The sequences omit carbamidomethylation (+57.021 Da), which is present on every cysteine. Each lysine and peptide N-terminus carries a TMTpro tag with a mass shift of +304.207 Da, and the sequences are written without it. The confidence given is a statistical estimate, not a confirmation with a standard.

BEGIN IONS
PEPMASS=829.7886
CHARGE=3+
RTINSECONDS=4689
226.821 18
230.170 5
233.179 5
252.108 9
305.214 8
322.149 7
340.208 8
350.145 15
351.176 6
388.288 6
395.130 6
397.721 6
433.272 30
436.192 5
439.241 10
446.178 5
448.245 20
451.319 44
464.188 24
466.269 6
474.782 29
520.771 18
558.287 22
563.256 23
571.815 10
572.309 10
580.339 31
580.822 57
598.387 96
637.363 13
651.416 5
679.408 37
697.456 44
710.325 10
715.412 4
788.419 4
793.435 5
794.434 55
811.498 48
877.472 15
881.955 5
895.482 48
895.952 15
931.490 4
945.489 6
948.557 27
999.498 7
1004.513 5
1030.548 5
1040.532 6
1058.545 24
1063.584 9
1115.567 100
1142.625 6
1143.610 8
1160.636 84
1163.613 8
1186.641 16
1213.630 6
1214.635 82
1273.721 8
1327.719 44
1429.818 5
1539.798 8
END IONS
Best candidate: QFVDTYGVIPDHNVFK
How sure: very high
Lower-ranked matches: -
Mods: only the fixed ones
Matched intensity: 86%
Bonds covered: 15 of 15
From protein: Outer membrane protein beta-barrel domain-containing protein (Bd1475, Q6MMZ4)
Position in protein: 116-131
Precursor neutral mass: 2486.344 Da
Order not fixed by the main ion series: none
Ion assignments: int(HN) (252.108) | whole tag (305.214) | int(PDH) (350.145) | int(HNV) (351.176) | b1 (433.272) | y1 (451.319) | int(PDHN) (464.188) | y5-NH3(2+) (466.269) | y5(2+) (474.782) | int(PDHNV) (563.256) | y7-H2O(2+) (571.815) | y7-NH3(2+) (572.309) | b2 (580.339) | y7(2+) (580.822) | y2 (598.387) | y8(2+) (637.363) | a3 (651.416) | b3 (679.408) | y3 (697.456) | int(PDHNVF) (710.325) | y10(2+) (715.412) | y11-NH3(2+) (788.419) | b4 (794.434) | y4 (811.498) | b5-H2O (877.472) | b5 (895.482) | b13(2+) (895.952) | b14(2+) (945.489) | y5 (948.557) | a6 (1030.548) | b6-H2O (1040.532) | b6 (1058.545) | y6 (1063.584) | b7 (1115.567) | y7-H2O (1142.625) | y7-NH3 (1143.610) | y7 (1160.636) | a8 (1186.641) | b8 (1214.635) | y8 (1273.721) | b9 (1327.719) | y10 (1429.818) | b11 (1539.798)

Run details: Species: Bdellovibrio bacteriovorus HD100. Cleaved with trypsin. Note that the instrument was Orbitrap Fusion Lumos.